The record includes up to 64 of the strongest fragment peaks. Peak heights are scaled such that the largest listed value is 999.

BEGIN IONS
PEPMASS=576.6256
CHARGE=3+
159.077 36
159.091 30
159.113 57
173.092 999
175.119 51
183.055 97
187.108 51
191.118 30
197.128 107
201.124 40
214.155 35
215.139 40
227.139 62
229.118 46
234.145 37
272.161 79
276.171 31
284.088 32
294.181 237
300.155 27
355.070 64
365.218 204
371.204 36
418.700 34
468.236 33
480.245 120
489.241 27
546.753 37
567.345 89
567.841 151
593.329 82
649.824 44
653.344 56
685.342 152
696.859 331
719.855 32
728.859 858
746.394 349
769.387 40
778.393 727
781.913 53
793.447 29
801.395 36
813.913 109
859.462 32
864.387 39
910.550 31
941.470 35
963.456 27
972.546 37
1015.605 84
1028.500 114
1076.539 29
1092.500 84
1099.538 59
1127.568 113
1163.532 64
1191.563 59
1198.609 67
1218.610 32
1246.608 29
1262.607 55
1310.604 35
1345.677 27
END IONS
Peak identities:
- 159.077: int SA
- 159.113: int VS-CO
- 173.092: b2
- 187.108: int VS
- 201.124: int SI
- 229.118: int ID
- 272.161: b3
- 276.171: y2-H2O
- 294.181: y2
- 300.155: int IDA
- 365.218: y3
- 480.245: y4
- 593.329: y5
- 649.824: y11++
- 653.344: y12-CH4SO++
- 685.342: y12++
- 696.859: y13-CH4SO++
- 719.855: y13-H2O++
- 728.859: y13++
- 746.394: y14-CH4SO++
- 769.387: y14-H2O++
- 778.393: y14++
- 781.913: y15-CH4SO++
- 793.447: y7
- 813.913: y15++
Possible identities:
#1 TAVSASRN(+0.98)M(+15.99)SIIDAFK	very likely
PTMs: deamidation on N8 and oxidation on M9 | Molecular formula: C73H122N20O26S | Calculated monoisotopic mass: 1726.8560 Da | Mass error: -0.6 ppm | Explained intensity: 70% | Protein: Double-strand break repair protein MRE11 (MRE11, P49959) | Residues whose order the peaks leave open: S6-M9, S10-I11, F15-K16

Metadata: The sample is from Homo sapiens. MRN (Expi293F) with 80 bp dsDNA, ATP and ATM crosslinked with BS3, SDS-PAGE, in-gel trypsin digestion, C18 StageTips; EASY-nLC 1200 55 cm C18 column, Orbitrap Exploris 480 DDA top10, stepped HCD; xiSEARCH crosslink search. Sample details: material: purified recombinant MRN complex with ATM and DNA; strain: Expi293F (expression host); treatment: BS3 crosslinking with 80 bp dsDNA, ATP and ATM; extract: in-gel trypsin digest. Digested with trypsin. Source instrument: Orbitrap Exploris 480. Where isotope peaks gave a fragment's charge, it was converted to its singly charged m/z.